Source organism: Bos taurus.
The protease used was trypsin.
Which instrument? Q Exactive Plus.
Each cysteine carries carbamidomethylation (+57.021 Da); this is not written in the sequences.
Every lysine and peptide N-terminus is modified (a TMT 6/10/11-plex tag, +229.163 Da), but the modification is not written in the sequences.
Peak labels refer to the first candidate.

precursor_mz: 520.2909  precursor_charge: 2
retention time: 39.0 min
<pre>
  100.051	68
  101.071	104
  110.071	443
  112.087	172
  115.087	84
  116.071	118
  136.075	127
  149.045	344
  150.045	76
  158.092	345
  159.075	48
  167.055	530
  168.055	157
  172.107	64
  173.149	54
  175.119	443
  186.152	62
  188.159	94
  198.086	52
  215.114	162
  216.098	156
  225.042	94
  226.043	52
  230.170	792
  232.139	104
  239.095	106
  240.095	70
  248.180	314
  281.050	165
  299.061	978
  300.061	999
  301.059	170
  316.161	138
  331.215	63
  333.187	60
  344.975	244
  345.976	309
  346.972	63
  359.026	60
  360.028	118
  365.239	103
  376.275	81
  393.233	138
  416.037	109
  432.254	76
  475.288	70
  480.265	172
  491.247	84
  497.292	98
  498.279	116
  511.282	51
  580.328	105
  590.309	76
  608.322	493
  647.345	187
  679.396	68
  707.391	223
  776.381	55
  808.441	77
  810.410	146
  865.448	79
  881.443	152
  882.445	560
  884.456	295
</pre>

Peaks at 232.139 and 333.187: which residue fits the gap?
Subtraction gives 101.048, which matches the residue mass of threonine (T) (101.048).

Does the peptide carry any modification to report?
No.

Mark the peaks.
y1 175.12
y2 232.14
y3 333.19
y4 432.25
y6 647.35
b1 393.23
b2 480.27
b3 608.32
b4 707.39
b5 808.44
y1-NH3 158.09
y2-NH3 215.11
y3-NH3 316.16
b3-H2O 590.31
a1 365.24
a3 580.33
a4 679.40
precursor-H2O 2+ 511.28
Imm-Q 101.07
Imm-R-NH3 112.09
Imm-Y 136.08
whole tag 230.17

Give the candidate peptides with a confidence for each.
1. YSQVTGR 99%

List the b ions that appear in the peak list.
b1, b2, b3, b4 and b5.

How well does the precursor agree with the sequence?
We calculate m/z 520.2903, so the error is +1.1 ppm.